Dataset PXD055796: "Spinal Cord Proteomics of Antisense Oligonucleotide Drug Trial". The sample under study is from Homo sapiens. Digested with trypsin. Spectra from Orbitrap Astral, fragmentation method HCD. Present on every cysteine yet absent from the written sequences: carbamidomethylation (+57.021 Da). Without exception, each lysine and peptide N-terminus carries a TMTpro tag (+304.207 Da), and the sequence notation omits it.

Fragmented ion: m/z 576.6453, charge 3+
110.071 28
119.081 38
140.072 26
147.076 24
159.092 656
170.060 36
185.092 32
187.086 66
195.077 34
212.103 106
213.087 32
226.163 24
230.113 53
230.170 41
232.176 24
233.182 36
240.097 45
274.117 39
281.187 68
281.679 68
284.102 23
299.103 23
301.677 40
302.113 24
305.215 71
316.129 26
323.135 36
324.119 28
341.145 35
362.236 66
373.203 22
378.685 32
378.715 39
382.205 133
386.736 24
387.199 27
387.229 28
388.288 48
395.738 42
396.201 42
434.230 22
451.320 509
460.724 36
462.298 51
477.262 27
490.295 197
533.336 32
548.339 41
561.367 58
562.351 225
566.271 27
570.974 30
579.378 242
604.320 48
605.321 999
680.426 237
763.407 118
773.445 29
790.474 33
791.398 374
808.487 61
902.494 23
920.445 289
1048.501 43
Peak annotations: {"159.092": "imm. W", "212.103": "QT-H2O internal", "226.163": "y1^2", "230.113": "QT internal", "274.117": "DW-CO internal", "281.679": "y2-NH3^2", "302.113": "DW internal", "305.215": "tag ion", "316.129": "WE internal", "362.236": "b1", "395.738": "y4-H2O^2", "451.320": "y1", "462.298": "a2", "490.295": "b2", "561.367": "y2-H2O", "562.351": "y2-NH3", "570.974": "precursor-NH3^3", "579.378": "y2", "605.321": "b3", "680.426": "y3", "763.407": "a4", "790.474": "y4-H2O", "791.398": "b4", "808.487": "y4", "920.445": "b5", "1048.501": "b6"}
Leading candidate: GQDWEQTQK (confidence 99%)
Mods: only the fixed ones; Precursor error: +0.3 ppm; Matched intensity: 77%; Bonds covered: 8 of 8; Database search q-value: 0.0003; Taxon: Homo sapiens; Order not fixed by the main ion series: none